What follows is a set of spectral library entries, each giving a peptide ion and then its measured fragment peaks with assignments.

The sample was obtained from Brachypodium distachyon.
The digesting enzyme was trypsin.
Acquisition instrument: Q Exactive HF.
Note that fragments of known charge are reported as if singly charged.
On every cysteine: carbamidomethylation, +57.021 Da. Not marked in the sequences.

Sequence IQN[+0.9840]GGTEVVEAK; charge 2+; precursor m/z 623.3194
mz 110.072 intens 87
mz 129.102 intens 471 [y1-H2O+]
mz 130.086 intens 154 [y1-NH3+]
mz 131.118 intens 465
mz 136.076 intens 69
mz 147.113 intens 298 [y1+]
mz 175.119 intens 118
mz 186.124 intens 56
mz 201.124 intens 122 [y2-NH3+]
mz 204.134 intens 240
mz 208.096 intens 103
mz 214.749 intens 57
mz 214.771 intens 49
mz 218.150 intens 205 [y2+]
mz 225.123 intens 234 [b2-NH3+]
mz 226.120 intens 52
mz 227.067 intens 46
mz 229.117 intens 72 [EV internal]
mz 242.150 intens 361 [b2+]
mz 244.093 intens 143 [QN[+0.9840] internal]
mz 260.197 intens 143
mz 303.206 intens 94
mz 329.182 intens 158 [a3+]
mz 339.143 intens 51
mz 347.192 intens 191 [y3+]
mz 357.177 intens 75 [b3+]
mz 367.134 intens 85
mz 424.144 intens 55
mz 442.156 intens 83
mz 446.261 intens 291 [y4+]
mz 452.225 intens 59
mz 460.166 intens 61
mz 480.220 intens 63
mz 541.224 intens 72
mz 545.332 intens 149 [y5+]
mz 553.188 intens 79
mz 559.232 intens 111
mz 625.305 intens 66
mz 632.299 intens 45
mz 645.331 intens 49
mz 658.302 intens 47
mz 670.266 intens 54
mz 674.372 intens 96 [y6+]
mz 768.446 intens 93
mz 769.334 intens 44
mz 775.413 intens 59 [y7+]
mz 779.370 intens 84
mz 784.433 intens 83
mz 787.349 intens 56
mz 788.377 intens 55
mz 800.424 intens 47
mz 832.438 intens 82 [y8+]
mz 889.462 intens 327 [y9+]
mz 927.445 intens 74
mz 945.459 intens 56
mz 986.486 intens 364 [y10-H2O+]
mz 1004.489 intens 999 [y10+]
mz 1044.528 intens 64
mz 1114.537 intens 321 [y11-H2O+]
mz 1115.522 intens 188 [y11-NH3+]
mz 1183.678 intens 257
mz 1209.603 intens 50
mz 1228.640 intens 69
mz 1247.664 intens 679
Estimated confidence: 99%

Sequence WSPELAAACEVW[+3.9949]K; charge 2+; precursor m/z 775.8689
mz 120.081 intens 83
mz 129.102 intens 162 [y1-H2O+]
mz 130.065 intens 319
mz 130.086 intens 81 [y1-NH3+]
mz 132.081 intens 36
mz 136.076 intens 103
mz 147.113 intens 164 [y1+]
mz 156.081 intens 88
mz 157.133 intens 30 [LA-CO internal]
mz 159.092 intens 322 [W immonium]
mz 163.086 intens 38
mz 170.060 intens 36
mz 174.055 intens 57
mz 174.091 intens 30
mz 183.092 intens 33
mz 185.092 intens 55 [SP internal]
mz 185.129 intens 30 [LA internal]
mz 199.108 intens 382 [PE-CO internal]
mz 201.102 intens 42
mz 215.138 intens 31 [EL-CO internal]
mz 227.103 intens 999 [PE internal]
mz 228.112 intens 110
mz 229.096 intens 31
mz 243.133 intens 36 [EL internal]
mz 244.130 intens 51
mz 246.124 intens 143 [a2+]
mz 257.091 intens 225
mz 274.119 intens 165 [b2+]
mz 290.080 intens 42 [CE internal]
mz 298.141 intens 37
mz 314.135 intens 103 [SPE internal]
mz 320.159 intens 116 [y2-NH3+]
mz 337.187 intens 253 [y2+]
mz 340.187 intens 475 [PEL internal]
mz 354.145 intens 28
mz 361.118 intens 46 [ACE internal]
mz 383.228 intens 41
mz 389.147 intens 42 [CEV internal]
mz 411.223 intens 182 [PELA internal]
mz 427.218 intens 45 [SPEL internal]
mz 436.256 intens 104 [y3+]
mz 460.184 intens 29 [ACEV internal]
mz 482.262 intens 96 [PELAA internal]
mz 483.187 intens 42
mz 503.190 intens 35
mz 531.222 intens 36
mz 553.297 intens 49 [PELAAA internal]
mz 565.295 intens 47 [y4+]
mz 602.257 intens 48
mz 630.309 intens 37 [y11-H2O++]
mz 713.329 intens 45
mz 725.327 intens 198 [y5+]
mz 796.364 intens 375 [y6+]
mz 842.368 intens 47
mz 867.401 intens 619 [y7+]
mz 938.438 intens 842 [y8+]
mz 1051.527 intens 547 [y9+]
mz 1053.521 intens 52
mz 1125.543 intens 28
mz 1180.560 intens 201 [y10+]
mz 1182.550 intens 57
mz 1277.621 intens 731 [y11+]
mz 1279.608 intens 47
mz 1364.643 intens 29 [y12+]
Estimated confidence: 90%